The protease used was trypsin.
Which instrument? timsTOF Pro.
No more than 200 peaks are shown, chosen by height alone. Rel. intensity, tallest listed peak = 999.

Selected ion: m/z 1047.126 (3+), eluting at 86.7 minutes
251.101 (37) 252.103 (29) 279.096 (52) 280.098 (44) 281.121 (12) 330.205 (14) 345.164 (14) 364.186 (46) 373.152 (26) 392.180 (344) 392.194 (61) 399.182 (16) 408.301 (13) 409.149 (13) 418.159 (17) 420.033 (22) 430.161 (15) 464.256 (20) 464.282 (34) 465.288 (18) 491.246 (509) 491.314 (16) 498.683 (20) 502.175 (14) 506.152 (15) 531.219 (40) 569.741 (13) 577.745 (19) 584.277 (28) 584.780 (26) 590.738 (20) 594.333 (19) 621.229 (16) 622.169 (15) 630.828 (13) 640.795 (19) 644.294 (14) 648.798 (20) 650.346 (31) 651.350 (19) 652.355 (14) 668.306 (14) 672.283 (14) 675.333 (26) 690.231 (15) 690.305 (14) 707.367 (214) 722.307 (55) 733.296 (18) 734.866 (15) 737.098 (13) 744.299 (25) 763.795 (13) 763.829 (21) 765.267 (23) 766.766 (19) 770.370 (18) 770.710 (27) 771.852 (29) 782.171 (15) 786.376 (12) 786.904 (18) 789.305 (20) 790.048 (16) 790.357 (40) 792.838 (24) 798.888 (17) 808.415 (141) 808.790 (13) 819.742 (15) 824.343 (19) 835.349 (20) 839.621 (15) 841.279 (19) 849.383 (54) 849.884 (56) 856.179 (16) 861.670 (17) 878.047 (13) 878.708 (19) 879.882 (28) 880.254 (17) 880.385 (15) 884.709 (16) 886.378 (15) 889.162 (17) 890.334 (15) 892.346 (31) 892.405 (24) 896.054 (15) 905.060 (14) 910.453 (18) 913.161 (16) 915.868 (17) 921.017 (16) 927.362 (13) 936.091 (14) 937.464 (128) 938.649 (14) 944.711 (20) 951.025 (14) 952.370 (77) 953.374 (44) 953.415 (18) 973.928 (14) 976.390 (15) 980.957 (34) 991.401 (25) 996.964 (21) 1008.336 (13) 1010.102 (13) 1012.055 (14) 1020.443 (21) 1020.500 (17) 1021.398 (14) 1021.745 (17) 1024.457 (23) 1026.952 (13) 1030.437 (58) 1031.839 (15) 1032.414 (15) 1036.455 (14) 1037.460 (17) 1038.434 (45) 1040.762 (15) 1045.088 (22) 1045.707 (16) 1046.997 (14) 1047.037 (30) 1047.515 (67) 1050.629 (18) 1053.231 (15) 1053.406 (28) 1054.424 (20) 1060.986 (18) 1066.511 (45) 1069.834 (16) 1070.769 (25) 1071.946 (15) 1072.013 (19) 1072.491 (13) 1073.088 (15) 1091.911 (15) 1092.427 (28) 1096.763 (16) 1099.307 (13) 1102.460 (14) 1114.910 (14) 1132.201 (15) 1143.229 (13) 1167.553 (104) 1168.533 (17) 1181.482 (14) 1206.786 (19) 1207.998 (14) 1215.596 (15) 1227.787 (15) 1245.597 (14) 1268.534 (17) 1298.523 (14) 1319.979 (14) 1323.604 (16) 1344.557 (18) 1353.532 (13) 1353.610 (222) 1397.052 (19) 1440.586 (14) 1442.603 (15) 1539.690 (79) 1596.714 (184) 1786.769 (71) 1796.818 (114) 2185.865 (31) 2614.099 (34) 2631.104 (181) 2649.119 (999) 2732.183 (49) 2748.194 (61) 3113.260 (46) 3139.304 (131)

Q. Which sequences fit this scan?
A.
1. DYIVPSDTEC[Carbamidomethyl]YVTGWGETEETGGEGFLK	very high

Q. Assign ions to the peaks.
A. [(251.101, "a2"), (279.096, "b2"), (364.186, "a3"), (373.152, "int(WGE)"), (392.180, "b3"), (399.182, "int(VPSD)"), (464.282, "y4"), (465.288, "y4 13C"), (491.246, "b4"), (506.152, "int(DTEC[Carbamidomethyl])"), (584.277, "y11(2+)"), (584.780, "y11(2+) 13C"), (648.798, "y12(2+)"), (650.346, "y6"), (651.350, "y6 13C"), (652.355, "y6 13C2"), (668.306, "y13-H2O(2+)"), (675.333, "b6"), (707.367, "y7"), (790.357, "b7"), (808.415, "y8"), (849.383, "y16(2+)"), (849.884, "y16(2+) 13C"), (937.464, "y9"), (1020.443, "b9"), (1066.511, "y10"), (1167.553, "y11"), (1353.610, "y13"), (1442.603, "b12"), (1539.690, "y14"), (1596.714, "y15"), (1786.769, "b15"), (1796.818, "y17"), (2631.104, "y24-H2O"), (2649.119, "y24"), (2748.194, "y25")]

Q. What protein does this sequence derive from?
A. Plasminogen (LOC113114833, A0A6P6QW07, Carassius auratus), residues 689 to 716 (other genes whose proteins hold it: 1).

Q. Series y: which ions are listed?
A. y4, y6, y7, y8, y9, y10, y11, y12, y13, y14, y15, y16, y17, y24 and y25.